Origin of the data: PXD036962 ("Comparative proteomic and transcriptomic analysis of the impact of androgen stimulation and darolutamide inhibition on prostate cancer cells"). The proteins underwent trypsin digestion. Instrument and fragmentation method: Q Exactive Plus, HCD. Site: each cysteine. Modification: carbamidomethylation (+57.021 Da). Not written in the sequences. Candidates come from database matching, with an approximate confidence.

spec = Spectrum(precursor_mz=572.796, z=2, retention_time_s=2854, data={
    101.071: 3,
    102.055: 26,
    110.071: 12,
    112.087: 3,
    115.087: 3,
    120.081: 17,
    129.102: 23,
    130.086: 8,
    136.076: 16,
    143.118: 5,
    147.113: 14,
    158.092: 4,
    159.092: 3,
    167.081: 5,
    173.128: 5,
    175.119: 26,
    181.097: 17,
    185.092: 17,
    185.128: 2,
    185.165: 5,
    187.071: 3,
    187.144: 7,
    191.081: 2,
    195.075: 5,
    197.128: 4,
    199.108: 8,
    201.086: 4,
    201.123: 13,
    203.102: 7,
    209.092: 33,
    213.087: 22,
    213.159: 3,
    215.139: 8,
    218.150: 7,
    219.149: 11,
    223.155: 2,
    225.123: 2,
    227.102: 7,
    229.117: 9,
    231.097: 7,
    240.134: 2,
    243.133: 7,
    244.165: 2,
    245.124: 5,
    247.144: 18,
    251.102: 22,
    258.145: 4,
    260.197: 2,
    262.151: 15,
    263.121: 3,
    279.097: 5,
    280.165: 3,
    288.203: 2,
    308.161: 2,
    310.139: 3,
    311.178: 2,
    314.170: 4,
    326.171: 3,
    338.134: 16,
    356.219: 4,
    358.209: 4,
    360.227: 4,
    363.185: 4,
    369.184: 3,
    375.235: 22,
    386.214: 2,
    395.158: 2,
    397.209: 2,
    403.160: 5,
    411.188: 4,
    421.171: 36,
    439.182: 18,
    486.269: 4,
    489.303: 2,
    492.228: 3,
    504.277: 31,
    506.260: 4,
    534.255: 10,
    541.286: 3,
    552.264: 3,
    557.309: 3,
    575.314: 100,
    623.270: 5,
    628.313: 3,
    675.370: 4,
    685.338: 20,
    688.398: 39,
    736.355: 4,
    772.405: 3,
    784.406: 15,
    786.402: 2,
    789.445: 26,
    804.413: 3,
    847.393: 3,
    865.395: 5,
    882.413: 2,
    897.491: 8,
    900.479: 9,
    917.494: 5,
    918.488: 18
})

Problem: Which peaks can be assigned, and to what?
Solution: 175.12 y1 +R | 262.15 y2 +S | 375.24 y3 +I | 504.28 y4 +E | 575.31 y5 +A | 688.40 y6 +L | 789.45 y7 +T | 918.49 y8 +E | 227.10 b2 +EP | 158.09 y1-NH3 | 245.12 y2-NH3 | 358.21 y3-NH3 | 486.27 y4-H2O | 557.31 y5-H2O | 900.48 y8-H2O | 209.09 b2-H2O | 338.13 b3-H2O | 439.18 b4-H2O | 552.26 b5-H2O | 102.06 a1 | 199.11 a2 | 173.13 int. IS-CO | 185.13 int. LA | 187.14 int. TL-CO | 197.13 int. TL-H2O | 201.09 int. AE | 201.12 int. IS | 203.10 int. ET-CO | 213.09 int. ET-H2O | 215.14 int. TL | 225.12 int. EI-H2O | 231.10 int. ET | 243.13 int. EI | 314.17 int. LAE | 112.09 R-NH3 immonium

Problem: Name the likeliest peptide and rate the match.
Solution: EPETLAEISR (confidence 99%)

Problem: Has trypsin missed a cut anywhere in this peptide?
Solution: None were missed.

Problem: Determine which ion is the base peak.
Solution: The peak at m/z 575.314 is the ion y5, which here means the last 5 residues (AEISR), charge 1+.

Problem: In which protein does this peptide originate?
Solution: FHF complex subunit HOOK interacting protein 2A (FHIP2A, Q5W0V3), residues 440 to 449.